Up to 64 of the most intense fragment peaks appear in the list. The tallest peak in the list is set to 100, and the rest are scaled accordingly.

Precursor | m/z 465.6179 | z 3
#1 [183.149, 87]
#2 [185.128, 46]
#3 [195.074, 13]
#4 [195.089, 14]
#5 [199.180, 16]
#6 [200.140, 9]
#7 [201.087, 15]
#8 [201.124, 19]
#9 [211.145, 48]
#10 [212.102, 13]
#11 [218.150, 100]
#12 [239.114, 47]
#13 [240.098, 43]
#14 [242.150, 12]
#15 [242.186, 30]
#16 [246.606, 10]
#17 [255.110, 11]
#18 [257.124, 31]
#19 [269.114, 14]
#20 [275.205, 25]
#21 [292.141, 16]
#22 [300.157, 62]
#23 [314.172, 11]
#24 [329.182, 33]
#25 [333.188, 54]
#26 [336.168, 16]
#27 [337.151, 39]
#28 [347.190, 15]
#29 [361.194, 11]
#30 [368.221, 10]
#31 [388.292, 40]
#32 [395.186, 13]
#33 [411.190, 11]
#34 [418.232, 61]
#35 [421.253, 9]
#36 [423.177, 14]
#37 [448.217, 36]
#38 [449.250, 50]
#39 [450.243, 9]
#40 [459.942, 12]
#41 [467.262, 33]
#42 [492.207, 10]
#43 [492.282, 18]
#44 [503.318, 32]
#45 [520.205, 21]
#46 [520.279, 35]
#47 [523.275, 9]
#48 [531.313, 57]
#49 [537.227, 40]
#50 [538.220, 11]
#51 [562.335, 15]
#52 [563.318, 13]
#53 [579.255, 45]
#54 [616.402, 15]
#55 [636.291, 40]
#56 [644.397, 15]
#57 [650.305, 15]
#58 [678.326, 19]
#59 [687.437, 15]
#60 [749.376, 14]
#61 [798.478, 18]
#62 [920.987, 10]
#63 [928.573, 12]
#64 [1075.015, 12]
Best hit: QQPLLQAIDLKK
Certainty: 99%
Modified residues: none
Formula: C63H111N17O18
Monoisotopic mass: 1393.8293 Da
Precursor error: +1.8 ppm
Share of listed intensity explained: 28%
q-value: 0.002
Observed mass: 1393.832 Da
Termini: one end was not made by the enzyme
Residues the ladder does not order: P3-L4, L5-Q6
Fragment assignments: 449.250 -> b4-H2O; 239.114 -> b2-H2O; 240.098 -> b2-NH3; 388.292 -> y3; 337.151 -> b3-NH3; 467.262 -> b4; 503.318 -> y4; 257.124 -> b2; 275.205 -> y2; 798.478 -> y7-NH3; 336.168 -> b3-H2O; 687.437 -> y6; 562.335 -> b5-H2O; 616.402 -> y5; 563.318 -> b5-NH3; 459.942 -> prec-NH3+++; 928.573 -> y8

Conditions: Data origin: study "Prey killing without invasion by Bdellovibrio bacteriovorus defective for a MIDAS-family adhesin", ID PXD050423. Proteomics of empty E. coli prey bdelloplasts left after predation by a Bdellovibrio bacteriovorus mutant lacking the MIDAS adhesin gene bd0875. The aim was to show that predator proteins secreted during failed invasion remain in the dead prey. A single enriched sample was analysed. Sample details: organism: Escherichia coli prey with Bdellovibrio bacteriovorus predator; strain: B. bacteriovorus HD100 Δbd0875 on E. coli S17-1; material: empty bdelloplasts enriched by Percoll gradient; genotype: predator deletion of bd0875 (MIDAS adhesin). The sample was digested using trypsin. MS/MS on Q Exactive, fragmentation by HCD.